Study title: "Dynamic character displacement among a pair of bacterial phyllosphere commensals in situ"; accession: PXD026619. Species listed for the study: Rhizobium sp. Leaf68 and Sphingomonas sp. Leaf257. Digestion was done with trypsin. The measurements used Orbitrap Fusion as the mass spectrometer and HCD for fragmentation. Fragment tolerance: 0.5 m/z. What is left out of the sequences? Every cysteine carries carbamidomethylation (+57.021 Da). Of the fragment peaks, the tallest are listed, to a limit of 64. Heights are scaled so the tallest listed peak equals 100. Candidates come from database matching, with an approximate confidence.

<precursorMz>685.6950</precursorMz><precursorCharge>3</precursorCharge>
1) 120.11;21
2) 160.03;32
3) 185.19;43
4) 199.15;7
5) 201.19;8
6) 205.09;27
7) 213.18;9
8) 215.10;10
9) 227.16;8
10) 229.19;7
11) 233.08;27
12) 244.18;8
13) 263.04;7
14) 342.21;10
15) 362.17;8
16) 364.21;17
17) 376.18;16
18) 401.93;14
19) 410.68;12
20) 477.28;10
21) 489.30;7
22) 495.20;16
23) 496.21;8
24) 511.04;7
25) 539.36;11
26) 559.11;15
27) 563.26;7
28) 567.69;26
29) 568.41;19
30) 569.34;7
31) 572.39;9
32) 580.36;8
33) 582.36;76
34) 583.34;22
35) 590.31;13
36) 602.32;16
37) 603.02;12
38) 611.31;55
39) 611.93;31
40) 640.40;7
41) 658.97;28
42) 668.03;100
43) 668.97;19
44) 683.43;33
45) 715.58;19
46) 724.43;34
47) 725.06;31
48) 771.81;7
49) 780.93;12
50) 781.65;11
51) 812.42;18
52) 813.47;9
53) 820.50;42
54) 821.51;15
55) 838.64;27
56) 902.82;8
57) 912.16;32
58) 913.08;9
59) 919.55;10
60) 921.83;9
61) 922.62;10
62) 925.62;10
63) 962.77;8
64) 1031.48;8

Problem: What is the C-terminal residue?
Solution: Arginine (R)

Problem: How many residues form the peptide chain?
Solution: 20 residues.

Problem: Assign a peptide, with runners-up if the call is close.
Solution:
#1 MTFDLLLSGGTVHTPGGPVR, 99%

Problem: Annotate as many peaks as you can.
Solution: y14++ (668.03), y6 (582.36), y13++ (611.31), y8 (820.50), y15++ (724.43), y7 (683.43), y18++ (912.16), y14-H2O++ (658.97), b2 (233.08), y17++ (838.64), a2 (205.09), y12++ (567.69), y6 M+1 (583.34), Imm-F (120.11), y15-H2O++ (715.58), b4 (495.20), y8 M+1 (821.51), b5-H2O (590.31), y16++ (780.93), y11++ (539.36), y7++ (342.21), b4-H2O or y15-H2O+++ (477.28), b2-H2O (215.10), y9 (919.55), y19++ (962.77), b3-H2O (362.17), a5 (580.36), y10++ (511.04)

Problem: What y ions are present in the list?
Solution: y6, y7, y8, y9, y10, y11, y12, y13, y14, y15, y16, y17, y18 and y19.

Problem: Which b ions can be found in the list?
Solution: b2 and b4.

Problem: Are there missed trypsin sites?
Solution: Missed cleavages: none.